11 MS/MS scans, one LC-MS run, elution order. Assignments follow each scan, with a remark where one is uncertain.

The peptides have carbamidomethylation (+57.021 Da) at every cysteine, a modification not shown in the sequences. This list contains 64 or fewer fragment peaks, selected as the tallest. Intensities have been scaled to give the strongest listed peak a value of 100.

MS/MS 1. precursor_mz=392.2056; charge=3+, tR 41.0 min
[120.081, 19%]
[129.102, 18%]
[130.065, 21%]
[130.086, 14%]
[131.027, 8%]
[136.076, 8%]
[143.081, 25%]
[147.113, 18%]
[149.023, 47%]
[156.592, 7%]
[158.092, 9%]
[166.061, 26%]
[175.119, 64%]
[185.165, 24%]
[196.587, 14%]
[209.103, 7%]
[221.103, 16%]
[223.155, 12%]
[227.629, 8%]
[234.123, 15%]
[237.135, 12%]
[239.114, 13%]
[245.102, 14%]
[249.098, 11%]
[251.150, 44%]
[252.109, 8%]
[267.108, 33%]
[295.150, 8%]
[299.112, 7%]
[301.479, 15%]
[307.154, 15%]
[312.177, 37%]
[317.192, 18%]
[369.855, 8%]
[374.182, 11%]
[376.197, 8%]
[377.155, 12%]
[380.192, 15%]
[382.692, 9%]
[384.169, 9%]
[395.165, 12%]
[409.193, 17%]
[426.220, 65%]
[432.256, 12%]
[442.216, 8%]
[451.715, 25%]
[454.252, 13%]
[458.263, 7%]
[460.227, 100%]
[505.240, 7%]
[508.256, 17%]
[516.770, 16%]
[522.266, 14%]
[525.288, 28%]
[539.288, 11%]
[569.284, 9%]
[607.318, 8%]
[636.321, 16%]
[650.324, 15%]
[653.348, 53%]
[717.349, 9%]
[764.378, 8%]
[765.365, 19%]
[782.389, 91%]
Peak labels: {"y7²⁺": 460.227, "y6": 782.389, "y3": 426.220, "y1": 175.119, "y5": 653.348, "internal-IH": 251.150, "y2": 312.177, "internal-HE": 267.108, "y4": 525.288, "y7-NH3²⁺": 451.715, "b1": 143.081, "y6-NH3": 765.365, "y3-NH3": 409.193, "y5-NH3": 636.321, "y8²⁺": 516.770, "y7³⁺": 307.154, "internal-IHE": 380.192, "b5": 650.324, "b4": 522.266, "internal-HE-CO": 239.114, "internal-IH-CO": 223.155, "internal-HEQ-H2O": 377.155, "internal-HEQ": 395.165, "internal-HE-H2O": 249.098, "y1-NH3": 158.092, "y6-H2O²⁺": 382.692, "y6-H2O": 764.378, "y2-NH3": 295.150, "internal-NH": 252.109, "y2²⁺": 156.592}
First choice: [+43.0058]-VIHEQVNHR - 99%
Modifications: carbamylation on the N-terminus
Elemental formula: C49H79N19O15
Taxon: Homo sapiens
Precursor neutral mass: 1173.595 Da

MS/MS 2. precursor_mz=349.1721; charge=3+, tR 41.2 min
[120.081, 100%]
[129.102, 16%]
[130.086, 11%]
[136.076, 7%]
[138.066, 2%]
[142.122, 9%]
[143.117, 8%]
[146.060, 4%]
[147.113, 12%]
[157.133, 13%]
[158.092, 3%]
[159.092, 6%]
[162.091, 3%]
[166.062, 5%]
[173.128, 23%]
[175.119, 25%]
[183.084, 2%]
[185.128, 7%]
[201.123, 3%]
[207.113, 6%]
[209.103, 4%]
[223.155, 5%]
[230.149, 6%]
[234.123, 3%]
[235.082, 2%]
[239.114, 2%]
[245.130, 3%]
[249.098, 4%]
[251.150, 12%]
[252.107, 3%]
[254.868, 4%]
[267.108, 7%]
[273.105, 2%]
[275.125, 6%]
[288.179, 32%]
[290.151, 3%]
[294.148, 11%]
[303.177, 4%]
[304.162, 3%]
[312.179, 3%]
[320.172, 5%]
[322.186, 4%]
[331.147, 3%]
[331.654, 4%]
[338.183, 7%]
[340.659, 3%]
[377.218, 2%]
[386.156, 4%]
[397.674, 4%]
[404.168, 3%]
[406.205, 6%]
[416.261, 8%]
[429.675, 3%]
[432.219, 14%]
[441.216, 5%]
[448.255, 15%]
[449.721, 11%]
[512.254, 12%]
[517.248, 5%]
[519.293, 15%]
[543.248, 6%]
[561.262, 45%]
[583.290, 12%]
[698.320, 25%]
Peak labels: {"Imm-F": 120.081, "y4": 561.262, "y5": 698.320, "y1": 175.119, "internal-SL-CO": 173.128, "y3": 432.219, "internal-LH": 251.150, "y7²⁺": 449.721, "internal-HE": 267.108, "internal-SLH": 338.183, "y6²⁺": 406.205, "a2": 207.113, "y4-H2O": 543.248, "internal-LH-CO": 223.155, "internal-SLH-H2O": 320.172, "y2": 303.177, "internal-HE-H2O": 249.098, "internal-SL": 201.123, "b4-H2O²⁺": 234.123, "y1-NH3": 158.092, "y5-H2O²⁺": 340.659, "internal-HE-CO": 239.114}
First choice: FSLHEQ[+0.9840]QR - 60%; or FSLHEQQ[+0.9840]R - 40%
Localization is not certain.
Taxon: Homo sapiens
Precursor neutral mass: 1044.494 Da

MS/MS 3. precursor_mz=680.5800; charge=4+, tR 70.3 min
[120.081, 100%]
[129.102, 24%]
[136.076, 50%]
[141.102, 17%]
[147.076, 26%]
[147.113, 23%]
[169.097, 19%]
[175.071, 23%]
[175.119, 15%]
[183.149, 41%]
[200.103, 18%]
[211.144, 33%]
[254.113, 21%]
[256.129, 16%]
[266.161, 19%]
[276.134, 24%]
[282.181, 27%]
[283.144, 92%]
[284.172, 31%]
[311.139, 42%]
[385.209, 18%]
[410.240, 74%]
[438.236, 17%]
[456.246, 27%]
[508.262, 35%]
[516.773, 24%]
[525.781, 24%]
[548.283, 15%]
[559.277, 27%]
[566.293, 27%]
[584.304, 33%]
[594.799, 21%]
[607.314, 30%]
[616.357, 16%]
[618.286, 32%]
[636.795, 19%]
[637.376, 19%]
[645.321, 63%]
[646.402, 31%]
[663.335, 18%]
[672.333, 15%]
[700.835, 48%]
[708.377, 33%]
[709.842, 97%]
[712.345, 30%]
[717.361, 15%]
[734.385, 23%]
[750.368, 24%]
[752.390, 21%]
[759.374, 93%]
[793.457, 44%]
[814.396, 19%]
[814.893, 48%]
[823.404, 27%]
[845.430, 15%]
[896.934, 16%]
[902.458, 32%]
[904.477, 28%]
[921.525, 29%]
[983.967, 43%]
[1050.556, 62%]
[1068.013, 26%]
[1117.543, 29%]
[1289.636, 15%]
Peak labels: {"Imm-F": 120.081, "y13²⁺": 709.842, "y14²⁺": 759.374, "internal-PIAQ": 410.240, "y12²⁺": 645.321, "y15-NH3²⁺": 814.893, "y13-H2O²⁺": 700.835, "y18²⁺": 983.967, "internal-PI-CO": 183.149, "y4": 508.262, "internal-PI": 211.144, "b6": 584.304, "y6": 708.377, "y8": 902.458, "internal-PASSFQ": 618.286, "y2": 284.172, "y20³⁺": 712.345, "y10": 1117.543, "b6-H2O": 566.293, "y10²⁺": 559.277, "y15²⁺": 823.404, "internal-PIA": 282.181, "b5": 456.246, "a2": 147.076, "y20²⁺": 1068.013, "y14-H2O²⁺": 750.368, "internal-FQ": 276.134, "y1-H2O": 129.102, "y1": 147.113, "b2": 175.071, "b8-H2O": 734.385, "y11²⁺": 594.799, "b8": 752.390, "b3-H2O": 254.113, "y15-H2O²⁺": 814.396, "y2-H2O": 266.161, "internal-PA": 169.097, "internal-AQ": 200.103, "b4": 385.209, "internal-PA-CO": 141.102, "b5-H2O": 438.236, "y16²⁺": 896.934, "internal-PAS": 256.129, "y12": 1289.636, "y7": 845.430}
First choice: SSPIAQPASSFQVETASQGHSISHHK picked at isotope +1 - 90%
Modifications: none
Elemental formula: C116H180N36O40
Taxon: Homo sapiens
Precursor neutral mass: 2718.291 Da (M+1 peak)

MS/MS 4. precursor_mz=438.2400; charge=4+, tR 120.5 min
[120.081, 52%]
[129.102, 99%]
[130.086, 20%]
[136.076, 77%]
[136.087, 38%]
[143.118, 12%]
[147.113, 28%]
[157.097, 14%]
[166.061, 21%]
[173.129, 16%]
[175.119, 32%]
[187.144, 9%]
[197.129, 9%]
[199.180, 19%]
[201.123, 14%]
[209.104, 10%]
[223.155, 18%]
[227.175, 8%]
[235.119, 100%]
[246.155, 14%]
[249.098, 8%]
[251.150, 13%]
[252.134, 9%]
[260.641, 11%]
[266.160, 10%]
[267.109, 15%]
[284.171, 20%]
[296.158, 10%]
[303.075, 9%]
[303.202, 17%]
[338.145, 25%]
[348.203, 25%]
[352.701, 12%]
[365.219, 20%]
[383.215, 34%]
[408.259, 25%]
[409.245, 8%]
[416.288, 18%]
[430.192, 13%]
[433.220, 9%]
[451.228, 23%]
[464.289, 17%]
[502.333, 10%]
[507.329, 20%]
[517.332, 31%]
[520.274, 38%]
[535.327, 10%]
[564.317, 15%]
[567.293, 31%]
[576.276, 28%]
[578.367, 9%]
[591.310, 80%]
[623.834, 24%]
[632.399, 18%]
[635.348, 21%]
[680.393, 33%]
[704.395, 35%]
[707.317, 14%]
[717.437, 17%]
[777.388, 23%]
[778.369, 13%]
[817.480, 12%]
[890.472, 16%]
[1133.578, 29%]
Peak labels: {"a1": 129.102, "y5": 591.310, "y4": 520.274, "y6": 704.395, "y3": 383.215, "y1": 175.119, "y11²⁺": 567.293, "y11": 1133.578, "internal-PHI": 348.203, "y12²⁺": 623.834, "b1": 157.097, "y2": 246.155, "y6²⁺": 352.701, "y7": 817.480, "y4²⁺": 260.641, "y5²⁺": 296.158, "y7²⁺": 409.245}
First choice: [+43.0058]-LPHIIGGSDLIAHHAR - 99%
Modifications: carbamylation on the N-terminus
Elemental formula: C77H124N26O21
Taxon: Homo sapiens
Precursor neutral mass: 1748.931 Da

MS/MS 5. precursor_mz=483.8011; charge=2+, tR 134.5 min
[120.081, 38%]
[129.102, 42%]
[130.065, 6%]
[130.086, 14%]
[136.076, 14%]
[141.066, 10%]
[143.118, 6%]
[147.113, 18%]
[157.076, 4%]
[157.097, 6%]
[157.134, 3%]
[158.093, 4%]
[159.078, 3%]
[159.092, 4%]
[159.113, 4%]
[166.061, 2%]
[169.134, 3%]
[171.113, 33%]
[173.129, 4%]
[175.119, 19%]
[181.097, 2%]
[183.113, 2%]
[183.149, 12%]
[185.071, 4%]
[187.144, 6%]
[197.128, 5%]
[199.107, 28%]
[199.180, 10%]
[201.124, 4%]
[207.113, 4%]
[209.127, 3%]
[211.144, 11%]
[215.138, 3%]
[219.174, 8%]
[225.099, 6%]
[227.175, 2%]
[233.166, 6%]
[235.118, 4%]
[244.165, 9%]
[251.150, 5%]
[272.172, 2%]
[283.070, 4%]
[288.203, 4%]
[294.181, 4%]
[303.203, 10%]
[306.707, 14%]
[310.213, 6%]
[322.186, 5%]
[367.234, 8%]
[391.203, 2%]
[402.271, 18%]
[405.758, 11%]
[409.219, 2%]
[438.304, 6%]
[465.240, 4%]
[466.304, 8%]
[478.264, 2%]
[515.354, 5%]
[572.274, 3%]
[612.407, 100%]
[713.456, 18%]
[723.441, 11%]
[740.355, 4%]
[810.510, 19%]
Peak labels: {"y6": 612.407, "a1": 129.102, "internal-PT-CO": 171.113, "internal-PT": 199.107, "y8": 810.510, "y1": 147.113, "y4": 402.271, "y7": 713.456, "y1-NH3": 130.086, "y6²⁺": 306.707, "internal-PI-CO": 183.149, "internal-PI": 211.144, "y8²⁺": 405.758, "y3": 303.203, "internal-PIVGV": 466.304, "internal-PIVG": 367.234, "internal-PIV": 310.213, "b1": 157.097, "y5": 515.354, "internal-PT-H2O": 181.097}
First choice: [+43.0058]-IPTPIVGVK - 99%
Modifications: carbamylation on the N-terminus
Elemental formula: C45H79N11O12
Taxon: Homo sapiens
Precursor neutral mass: 965.588 Da

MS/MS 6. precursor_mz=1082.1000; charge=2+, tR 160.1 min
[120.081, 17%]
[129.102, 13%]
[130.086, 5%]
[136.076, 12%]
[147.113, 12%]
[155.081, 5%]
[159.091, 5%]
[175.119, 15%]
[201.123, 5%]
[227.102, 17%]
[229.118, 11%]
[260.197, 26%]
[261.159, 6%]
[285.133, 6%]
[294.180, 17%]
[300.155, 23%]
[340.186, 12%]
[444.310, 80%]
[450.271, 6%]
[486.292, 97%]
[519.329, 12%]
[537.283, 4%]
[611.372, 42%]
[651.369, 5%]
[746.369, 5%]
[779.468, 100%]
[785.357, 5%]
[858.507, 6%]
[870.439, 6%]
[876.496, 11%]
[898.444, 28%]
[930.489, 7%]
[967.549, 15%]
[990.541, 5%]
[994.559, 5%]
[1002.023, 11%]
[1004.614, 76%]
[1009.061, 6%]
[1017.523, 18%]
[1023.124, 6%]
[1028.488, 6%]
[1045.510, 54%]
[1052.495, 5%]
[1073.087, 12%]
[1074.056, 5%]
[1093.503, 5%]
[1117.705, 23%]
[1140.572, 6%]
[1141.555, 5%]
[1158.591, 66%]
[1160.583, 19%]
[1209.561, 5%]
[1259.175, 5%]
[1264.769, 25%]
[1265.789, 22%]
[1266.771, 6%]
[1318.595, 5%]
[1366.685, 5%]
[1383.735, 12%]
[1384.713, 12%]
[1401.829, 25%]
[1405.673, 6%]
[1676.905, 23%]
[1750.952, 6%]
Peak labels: {"y7": 779.468, "y4": 486.292, "y9": 1004.614, "b10": 1158.591, "b9": 1045.510, "b8": 898.444, "y2": 260.197, "y11": 1264.769, "y12": 1401.829, "y10": 1117.705, "b3": 300.155, "b15": 1676.905, "Imm-F": 120.081, "internal-PPV": 294.180, "internal-PE": 227.102, "y17²⁺": 967.549, "y1-H2O": 129.102, "internal-PEI": 340.186, "internal-PKPPV": 519.329, "y1": 147.113, "precursor-NH3²⁺": 1073.087, "b12": 1383.735, "b2": 229.118, "b9-NH3": 1028.488, "internal-FI": 261.159, "b10-H2O": 1140.572, "internal-FH": 285.133, "b10-NH3": 1141.555, "y1-NH3": 130.086, "a2": 201.123}
First choice: LDALSNFHFIPKPPVPEIK picked at isotope +1 - 90%
Modifications: none
Elemental formula: C104H160N24O26
Taxon: Homo sapiens
Precursor neutral mass: 2162.185 Da (M+1 peak)

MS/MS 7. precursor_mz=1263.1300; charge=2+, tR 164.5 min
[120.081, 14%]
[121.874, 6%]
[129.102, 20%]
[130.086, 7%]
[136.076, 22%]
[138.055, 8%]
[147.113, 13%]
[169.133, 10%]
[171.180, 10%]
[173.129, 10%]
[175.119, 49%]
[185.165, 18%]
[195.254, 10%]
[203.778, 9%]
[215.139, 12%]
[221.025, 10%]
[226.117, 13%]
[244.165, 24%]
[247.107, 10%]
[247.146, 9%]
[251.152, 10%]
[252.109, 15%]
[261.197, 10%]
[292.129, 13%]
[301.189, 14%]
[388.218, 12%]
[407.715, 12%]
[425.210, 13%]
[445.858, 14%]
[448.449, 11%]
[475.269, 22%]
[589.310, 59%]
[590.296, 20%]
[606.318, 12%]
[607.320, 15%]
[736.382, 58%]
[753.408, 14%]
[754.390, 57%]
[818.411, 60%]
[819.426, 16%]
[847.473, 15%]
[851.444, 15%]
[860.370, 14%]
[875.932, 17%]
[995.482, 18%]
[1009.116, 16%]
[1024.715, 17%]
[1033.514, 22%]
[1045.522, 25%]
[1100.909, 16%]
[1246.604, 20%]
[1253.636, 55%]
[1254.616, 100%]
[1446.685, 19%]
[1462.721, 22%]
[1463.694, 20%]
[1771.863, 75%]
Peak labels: {"precursor-NH3²⁺": 1254.616, "y17": 1771.863, "y7": 818.411, "b5-H2O": 589.310, "b6-H2O": 736.382, "b6": 754.390, "b9-H2O": 1045.522, "y2": 244.165, "y14": 1462.721, "y10": 1033.514, "b4-H2O": 475.269, "b5-NH3": 590.296, "y1-H2O": 129.102, "b5": 607.320, "b7": 851.444, "internal-HN": 252.109, "Imm-F": 120.081, "y3": 301.189, "y1": 147.113, "internal-GAP": 226.117, "y4": 388.218, "a2": 215.139, "internal-LH": 251.152, "y1-NH3": 130.086}
First choice: Q[+0.9840]LLHNFPPDQLTSSGAPFWSGPK - 70%; or QLLHN[+0.9840]FPPDQLTSSGAPFWSGPK - 20%
Localization is not certain.
Taxon: Homo sapiens
Precursor neutral mass: 2524.245 Da

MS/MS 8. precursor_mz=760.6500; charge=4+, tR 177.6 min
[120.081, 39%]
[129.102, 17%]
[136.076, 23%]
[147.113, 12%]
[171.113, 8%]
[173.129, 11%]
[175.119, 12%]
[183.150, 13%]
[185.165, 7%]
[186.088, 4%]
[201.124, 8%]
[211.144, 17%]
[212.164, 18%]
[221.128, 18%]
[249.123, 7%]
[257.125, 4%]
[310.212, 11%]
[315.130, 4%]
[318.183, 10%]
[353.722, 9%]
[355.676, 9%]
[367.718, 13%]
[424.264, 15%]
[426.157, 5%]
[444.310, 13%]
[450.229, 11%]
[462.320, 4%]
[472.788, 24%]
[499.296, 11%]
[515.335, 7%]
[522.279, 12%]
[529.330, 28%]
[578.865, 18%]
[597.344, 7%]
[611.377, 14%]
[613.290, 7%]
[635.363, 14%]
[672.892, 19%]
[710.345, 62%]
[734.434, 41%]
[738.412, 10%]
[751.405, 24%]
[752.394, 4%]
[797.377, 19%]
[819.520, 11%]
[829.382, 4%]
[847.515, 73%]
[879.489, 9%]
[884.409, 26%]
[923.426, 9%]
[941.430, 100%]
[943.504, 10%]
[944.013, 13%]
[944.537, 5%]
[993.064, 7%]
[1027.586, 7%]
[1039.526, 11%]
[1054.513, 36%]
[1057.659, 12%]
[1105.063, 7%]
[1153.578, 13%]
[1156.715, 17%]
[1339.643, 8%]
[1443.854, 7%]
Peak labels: {"y9": 941.430, "b7": 847.515, "y6": 710.345, "b6": 734.434, "y10": 1054.513, "b9²⁺": 529.330, "y8": 884.409, "b8²⁺": 472.788, "Imm-Y": 136.076, "b12²⁺": 672.892, "y7": 797.377, "b10²⁺": 578.865, "internal-LP": 211.144, "b10": 1156.715, "b7²⁺": 424.264, "b5": 635.363, "y11": 1153.578, "b6²⁺": 367.718, "b17²⁺": 944.013, "internal-LP-CO": 183.150, "y1": 175.119, "b9": 1057.659, "b4": 522.279, "a7": 819.520, "y20-H2O²⁺": 1039.526, "y4": 450.229, "internal-VLP": 310.212, "b5²⁺": 318.183, "y9-H2O": 923.426, "b16²⁺": 879.489, "y6²⁺": 355.676, "y13": 1339.643, "internal-LG": 171.113, "internal-PLVMGV": 597.344, "b13": 1443.854, "y5": 613.290, "internal-QQ[+0.9840]G": 315.130}
First choice: RLHDLVLPLVMGVQQ[+0.9840]GEVLGSSPYTSSR - 50%; or RLHDLVLPLVMGVQ[+0.9840]QGEVLGSSPYTSSR - 45%
Localization is not certain.
Taxon: Homo sapiens
Precursor neutral mass: 3038.571 Da

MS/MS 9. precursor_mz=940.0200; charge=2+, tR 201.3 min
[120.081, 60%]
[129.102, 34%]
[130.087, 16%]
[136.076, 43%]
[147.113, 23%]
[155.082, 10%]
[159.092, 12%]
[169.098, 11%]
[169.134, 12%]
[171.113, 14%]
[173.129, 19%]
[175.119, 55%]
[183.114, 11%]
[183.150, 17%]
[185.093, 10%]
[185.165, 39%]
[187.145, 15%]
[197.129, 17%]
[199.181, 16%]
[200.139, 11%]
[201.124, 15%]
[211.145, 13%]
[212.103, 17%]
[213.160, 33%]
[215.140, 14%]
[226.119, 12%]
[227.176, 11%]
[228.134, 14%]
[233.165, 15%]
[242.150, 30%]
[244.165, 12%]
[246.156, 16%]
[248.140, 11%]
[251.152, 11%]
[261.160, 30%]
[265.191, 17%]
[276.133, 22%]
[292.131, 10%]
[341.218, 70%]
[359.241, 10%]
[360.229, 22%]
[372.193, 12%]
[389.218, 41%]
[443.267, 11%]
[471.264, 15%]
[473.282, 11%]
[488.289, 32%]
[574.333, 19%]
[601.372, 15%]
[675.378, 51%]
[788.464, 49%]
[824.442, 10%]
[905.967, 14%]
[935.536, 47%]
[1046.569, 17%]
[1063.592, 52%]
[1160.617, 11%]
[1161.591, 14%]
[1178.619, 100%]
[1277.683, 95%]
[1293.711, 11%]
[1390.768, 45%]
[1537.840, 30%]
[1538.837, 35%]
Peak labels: {"y10": 1178.619, "y11": 1277.683, "b3": 341.218, "Imm-F": 120.081, "y1": 175.119, "y9": 1063.592, "y6": 675.378, "y7": 788.464, "y8": 935.536, "y12": 1390.768, "internal-LQF": 389.218, "a2": 185.165, "y13 iso1": 1538.837, "b2": 213.160, "b4": 488.289, "internal-LQ": 242.150, "internal-FL": 261.160, "y13": 1537.840, "internal-QF": 276.133, "internal-FLV": 360.229, "y5": 574.333, "internal-LT-H2O": 197.129, "y9-NH3": 1046.569, "y2": 246.156, "b4-NH3": 471.264, "internal-LT-CO": 187.145, "b5": 601.372, "internal-FL-CO": 233.165, "internal-LT": 215.140, "y10-NH3": 1161.591, "internal-NI": 228.134, "internal-QF-CO": 248.140, "y4": 473.282, "internal-NI-CO": 200.139, "y10-H2O": 1160.617, "y14-H2O²⁺": 824.442, "y3": 359.241}
First choice: VLQFLVDQFLTTNIAR picked at isotope +1 - 90%
Modifications: none
Elemental formula: C87H140N22O24
Taxon: Homo sapiens
Precursor neutral mass: 1878.025 Da (M+1 peak)

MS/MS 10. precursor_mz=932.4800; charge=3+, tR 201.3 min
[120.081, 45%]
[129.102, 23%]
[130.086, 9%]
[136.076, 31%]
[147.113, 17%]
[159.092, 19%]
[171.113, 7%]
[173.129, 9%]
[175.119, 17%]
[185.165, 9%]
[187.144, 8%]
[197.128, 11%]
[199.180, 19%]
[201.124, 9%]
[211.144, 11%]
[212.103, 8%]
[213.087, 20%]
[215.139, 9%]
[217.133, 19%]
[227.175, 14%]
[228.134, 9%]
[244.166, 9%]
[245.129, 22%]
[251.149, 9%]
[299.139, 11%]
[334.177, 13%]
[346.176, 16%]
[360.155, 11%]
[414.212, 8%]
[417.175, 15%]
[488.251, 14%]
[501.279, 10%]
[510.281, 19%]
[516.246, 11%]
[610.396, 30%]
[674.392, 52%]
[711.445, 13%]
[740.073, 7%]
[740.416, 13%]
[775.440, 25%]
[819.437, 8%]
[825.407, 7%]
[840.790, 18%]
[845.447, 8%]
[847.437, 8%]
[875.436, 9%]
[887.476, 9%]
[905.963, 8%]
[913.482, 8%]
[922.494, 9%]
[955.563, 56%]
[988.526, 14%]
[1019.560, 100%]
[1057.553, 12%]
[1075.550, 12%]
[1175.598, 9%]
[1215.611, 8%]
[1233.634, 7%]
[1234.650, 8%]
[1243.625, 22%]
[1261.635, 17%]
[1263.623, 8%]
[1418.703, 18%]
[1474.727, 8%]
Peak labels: {"y9": 1019.560, "y9-CH4SO": 955.563, "y6": 674.392, "Imm-F": 120.081, "y6-CH4SO": 610.396, "y7": 775.440, "y1-H2O": 129.102, "b10-H2O": 1243.625, "internal-PF": 245.129, "internal-PD": 213.087, "a2": 199.180, "internal-PF-CO": 217.133, "Imm-W": 159.092, "y9²⁺": 510.281, "b10": 1261.635, "y1": 147.113, "internal-PFT": 346.176, "internal-PDFG": 417.175, "b8": 988.526, "b2": 227.175, "b6": 740.416, "y7-CH4SO": 711.445, "b9-H2O": 1057.553, "b9": 1075.550, "internal-PDF": 360.155, "internal-VP": 197.128, "internal-PI": 211.144, "internal-PDFGV": 516.246, "y9-H2O²⁺": 501.279, "b7": 887.476, "y8": 922.494, "y1-NH3": 130.086, "internal-IT": 215.139, "internal-IT-CO": 187.144, "internal-IG": 171.113, "a10": 1233.634}
First choice: LITQFHFTSWPDFGVPFTPIGM[+15.9949]LK - 90%
Modifications: oxidation on M22
Elemental formula: C136H195N29O33S
Taxon: Homo sapiens
Precursor neutral mass: 2794.418 Da

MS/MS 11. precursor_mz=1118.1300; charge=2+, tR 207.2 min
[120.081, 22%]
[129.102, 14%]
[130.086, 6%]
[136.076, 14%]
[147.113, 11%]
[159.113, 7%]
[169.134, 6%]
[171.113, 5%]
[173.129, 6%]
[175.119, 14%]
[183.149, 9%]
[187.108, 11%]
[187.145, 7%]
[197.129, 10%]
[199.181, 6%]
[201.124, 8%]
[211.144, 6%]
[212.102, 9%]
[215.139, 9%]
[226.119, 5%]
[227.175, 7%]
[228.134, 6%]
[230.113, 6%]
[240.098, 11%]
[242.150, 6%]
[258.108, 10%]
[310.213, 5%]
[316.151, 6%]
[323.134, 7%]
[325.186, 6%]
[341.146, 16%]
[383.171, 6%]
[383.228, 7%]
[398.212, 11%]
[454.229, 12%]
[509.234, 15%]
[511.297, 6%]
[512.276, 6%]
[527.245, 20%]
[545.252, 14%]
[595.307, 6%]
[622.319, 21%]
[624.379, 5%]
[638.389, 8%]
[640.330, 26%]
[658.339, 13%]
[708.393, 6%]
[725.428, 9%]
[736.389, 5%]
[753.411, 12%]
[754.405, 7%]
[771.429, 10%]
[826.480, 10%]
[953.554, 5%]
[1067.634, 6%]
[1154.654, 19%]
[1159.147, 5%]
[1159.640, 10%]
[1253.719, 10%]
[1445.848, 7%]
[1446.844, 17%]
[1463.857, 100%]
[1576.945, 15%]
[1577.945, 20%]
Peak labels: {"y13": 1463.857, "b6-H2O": 640.330, "b5-H2O": 527.245, "y14 iso1": 1577.945, "y10": 1154.654, "y13-NH3": 1446.844, "y14": 1576.945, "b5": 545.252, "y1-H2O": 129.102, "b6": 658.339, "b7-H2O": 753.411, "y3": 398.212, "internal-EQ-H2O": 240.098, "y1": 147.113, "b2": 187.108, "b7": 771.429, "y7": 826.480, "internal-EQ": 258.108, "internal-TL-H2O": 197.129, "y11": 1253.719, "y6": 725.428, "internal-TL": 215.139, "internal-LP-CO": 183.149, "internal-QT-H2O": 212.102, "internal-PLVSQI": 638.389, "internal-TL-CO": 187.145, "y13-H2O": 1445.848, "internal-LL": 227.175, "b7-NH3": 754.405, "a2": 159.113, "internal-QT": 230.113, "internal-LL-CO": 199.181, "y4": 511.297, "b3": 316.151, "internal-IN": 228.134, "internal-LP": 211.144, "y1-NH3": 130.086, "y6-NH3": 708.393, "y9": 1067.634, "internal-QI": 242.150, "y5": 624.379, "internal-PLV": 310.213}
First choice: SVEQTLLPLVSQITTLINHK picked at isotope +1 - 90%
Modifications: none
Elemental formula: C100H172N26O31
Taxon: Homo sapiens
Precursor neutral mass: 2234.245 Da (M+1 peak)

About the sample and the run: Organism: Homo sapiens. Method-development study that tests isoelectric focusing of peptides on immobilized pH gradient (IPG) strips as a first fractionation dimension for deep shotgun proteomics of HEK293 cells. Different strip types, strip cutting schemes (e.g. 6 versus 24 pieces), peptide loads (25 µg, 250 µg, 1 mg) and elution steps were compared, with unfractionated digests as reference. Experimental condition: run type: fraction series; strain: HEK293; material: cells; dose: 250 µg peptide; fraction: 06. The proteins were cleaved with trypsin. Fragmented by HCD.